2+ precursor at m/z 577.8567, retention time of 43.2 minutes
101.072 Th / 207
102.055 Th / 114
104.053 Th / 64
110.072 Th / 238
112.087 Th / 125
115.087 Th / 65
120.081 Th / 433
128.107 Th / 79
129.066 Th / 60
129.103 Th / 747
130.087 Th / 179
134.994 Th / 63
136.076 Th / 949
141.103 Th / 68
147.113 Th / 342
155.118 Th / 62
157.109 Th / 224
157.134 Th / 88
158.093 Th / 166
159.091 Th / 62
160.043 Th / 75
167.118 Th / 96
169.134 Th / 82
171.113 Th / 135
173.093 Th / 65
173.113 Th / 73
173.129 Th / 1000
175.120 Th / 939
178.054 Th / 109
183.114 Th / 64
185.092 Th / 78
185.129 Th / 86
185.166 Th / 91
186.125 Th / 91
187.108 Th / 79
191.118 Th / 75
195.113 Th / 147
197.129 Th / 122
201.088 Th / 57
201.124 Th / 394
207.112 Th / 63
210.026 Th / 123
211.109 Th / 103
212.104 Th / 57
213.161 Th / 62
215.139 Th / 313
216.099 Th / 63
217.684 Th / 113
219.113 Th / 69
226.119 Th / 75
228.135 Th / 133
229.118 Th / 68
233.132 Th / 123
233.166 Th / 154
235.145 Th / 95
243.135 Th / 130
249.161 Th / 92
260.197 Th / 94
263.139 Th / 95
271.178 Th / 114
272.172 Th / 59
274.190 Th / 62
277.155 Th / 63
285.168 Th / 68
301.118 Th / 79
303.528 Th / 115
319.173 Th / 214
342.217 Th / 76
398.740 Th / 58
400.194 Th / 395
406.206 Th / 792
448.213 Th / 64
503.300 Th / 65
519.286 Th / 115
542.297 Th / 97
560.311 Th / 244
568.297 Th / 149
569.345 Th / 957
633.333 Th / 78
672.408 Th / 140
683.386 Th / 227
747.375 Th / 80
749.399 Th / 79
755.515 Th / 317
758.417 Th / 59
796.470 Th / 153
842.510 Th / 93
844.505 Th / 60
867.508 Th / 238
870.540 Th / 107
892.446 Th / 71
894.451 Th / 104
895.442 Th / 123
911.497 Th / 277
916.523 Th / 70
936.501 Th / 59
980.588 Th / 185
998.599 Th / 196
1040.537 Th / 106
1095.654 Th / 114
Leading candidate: RQDAVIIAIR
Confidence in the match: 99%
Modified residues: none
Precursor mass error: +4.9 ppm
Intensity explained: 28%
Bonds covered: 7 of 9
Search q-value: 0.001
Protein: S-layer homology domain-containing protein (KB449_11300, A0ABT6TFD7)
Observed mass: 1153.699 Da
Explained peaks: 569.345: parent-NH3++; 175.120: y1; 400.194: b3; 755.515: y7; 867.508: b8; 683.386: b6; 157.109: y1-H2O; 101.072: Q immonium; 998.599: y9; 980.588: b9; 158.093: y1-NH3; 796.470: b7; 112.087: R-NH3 immonium; 271.178: y2-NH3; 870.540: y8; 342.217: y3-NH3; 285.168: b2; 398.740: b7++

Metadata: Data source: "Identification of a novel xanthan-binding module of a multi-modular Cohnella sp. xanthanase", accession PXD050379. This one is from Cohnella sp. The sample: strain: 56 VKM B-36720; genome: JAZDQE000000000; material: culture supernatant (secretome); extract: in-gel tryptic digest. Proteins were subjected to digestion with trypsin. Instrument: Q Exactive HF; fragmentation: HCD.